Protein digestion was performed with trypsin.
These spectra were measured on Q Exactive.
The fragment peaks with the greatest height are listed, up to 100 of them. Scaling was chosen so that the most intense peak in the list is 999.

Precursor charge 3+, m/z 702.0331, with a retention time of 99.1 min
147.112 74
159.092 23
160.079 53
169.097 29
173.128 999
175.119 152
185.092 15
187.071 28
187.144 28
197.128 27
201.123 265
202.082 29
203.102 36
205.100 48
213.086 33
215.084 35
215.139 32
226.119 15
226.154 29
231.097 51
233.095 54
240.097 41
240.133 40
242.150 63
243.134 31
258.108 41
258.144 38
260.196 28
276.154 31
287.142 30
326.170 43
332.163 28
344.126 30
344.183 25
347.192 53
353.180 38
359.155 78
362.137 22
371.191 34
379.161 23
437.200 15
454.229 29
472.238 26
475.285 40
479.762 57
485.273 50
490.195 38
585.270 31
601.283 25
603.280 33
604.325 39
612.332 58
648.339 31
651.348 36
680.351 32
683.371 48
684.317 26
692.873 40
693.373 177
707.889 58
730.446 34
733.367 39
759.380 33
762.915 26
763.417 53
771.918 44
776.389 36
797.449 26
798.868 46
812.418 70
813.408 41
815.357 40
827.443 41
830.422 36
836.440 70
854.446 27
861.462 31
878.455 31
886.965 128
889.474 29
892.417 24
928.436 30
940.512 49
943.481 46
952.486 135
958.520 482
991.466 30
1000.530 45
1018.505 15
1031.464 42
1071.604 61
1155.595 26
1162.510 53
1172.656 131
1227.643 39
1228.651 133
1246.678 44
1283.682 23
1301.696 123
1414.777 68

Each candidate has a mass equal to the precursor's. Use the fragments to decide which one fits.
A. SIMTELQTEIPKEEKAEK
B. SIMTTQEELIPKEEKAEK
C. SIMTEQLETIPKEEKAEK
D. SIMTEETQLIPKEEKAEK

Result: C, SIMTEQLETIPKEEKAEK. Ion matches (b and y): 18 for A, 15 for B, 21 for C and 16 for D.

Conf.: 99%
Interpreted peaks: 147.11 [y1]; 173.13 [a2]; 187.14 [internal TI-CO]; 197.13 [internal TI-H2O]; 201.12 [b2]; 203.10 [internal TE-CO]; 205.10 [internal MT-CO]; 213.09 [internal TE-H2O]; 215.08 [internal MT-H2O]; 215.14 [internal TI]; 226.15 [internal PK]; 231.10 [internal TE]; 233.10 [internal MT]; 240.10 [internal EQ-H2O]; 242.15 [internal QL]; 243.13 [internal LE]; 258.11 [internal EQ]; 258.14 [y2-H2O]; 276.15 [y2]; 326.17 [internal LET-H2O]; 332.16 [b3]; 344.13 [internal MTE-H2O]; 344.18 [internal LET]; 347.19 [y3]; 353.18 [internal EQL-H2O]; 359.16 [internal TEQ]; 362.14 [internal MTE]; 371.19 [internal EQL]; 472.24 [internal TEQL]; 475.29 [y4]; 479.76 [y8(2+)]; 490.20 [internal MTEQ]; 604.33 [y5]; 612.33 [internal PKEEK]; 651.35 [y11(2+)]; 683.37 [internal PKEEKA]; 707.89 [y12(2+)]; 733.37 [y6]; 762.92 [y13-H2O(2+)]; 763.42 [y13-NH3(2+)]; 771.92 [y13(2+)]; 827.44 [y14-H2O(2+)]; 836.44 [y14(2+)]; 861.46 [y7]; 878.46 [y15-NH3(2+)]; 886.97 [y15(2+)]; 940.51 [y8-H2O]; 943.48 [y16-H2O(2+)]; 952.49 [y16(2+)]; 958.52 [y8]; 1071.60 [y9]; 1172.66 [y10]; 1283.68 [y11-H2O]; 1301.70 [y11]; 1414.78 [y12]